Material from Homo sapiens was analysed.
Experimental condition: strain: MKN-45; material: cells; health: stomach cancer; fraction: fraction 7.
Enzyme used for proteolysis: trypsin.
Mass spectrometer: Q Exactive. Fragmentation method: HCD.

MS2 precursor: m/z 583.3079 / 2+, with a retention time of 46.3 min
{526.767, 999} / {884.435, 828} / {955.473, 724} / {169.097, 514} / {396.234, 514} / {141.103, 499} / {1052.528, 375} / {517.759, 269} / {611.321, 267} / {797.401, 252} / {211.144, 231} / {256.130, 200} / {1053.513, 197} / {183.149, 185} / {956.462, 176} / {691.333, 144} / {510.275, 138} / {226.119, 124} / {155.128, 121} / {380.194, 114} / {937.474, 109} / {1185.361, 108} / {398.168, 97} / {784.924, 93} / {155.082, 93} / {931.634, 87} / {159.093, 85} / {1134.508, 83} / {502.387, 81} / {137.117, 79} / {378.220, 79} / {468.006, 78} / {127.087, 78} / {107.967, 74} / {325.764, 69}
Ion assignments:
mz,ion
137.117,y1-H2O
141.103,PA-CO internal
155.128,y1
159.093,immonium W
169.097,PA internal
183.149,a2
211.144,b2
256.130,PAS internal
378.220,y4-H2O
396.234,y4
510.275,y5
517.759,y10-H2O²⁺
526.767,y10²⁺
611.321,y6
797.401,y7
884.435,y8
937.474,y9-H2O
955.473,y9
1052.528,y10
Putative IDs:
#1 IPASWTNPSGK[Label:13C(6)15N(2)] 0.99
Theoretical neutral mass: 1164.6019 Da
Cleavages seen: 8 of 10
Protein's organism: Homo sapiens
Neutral mass: 1164.601 Da
Order taken from the database: P8-G10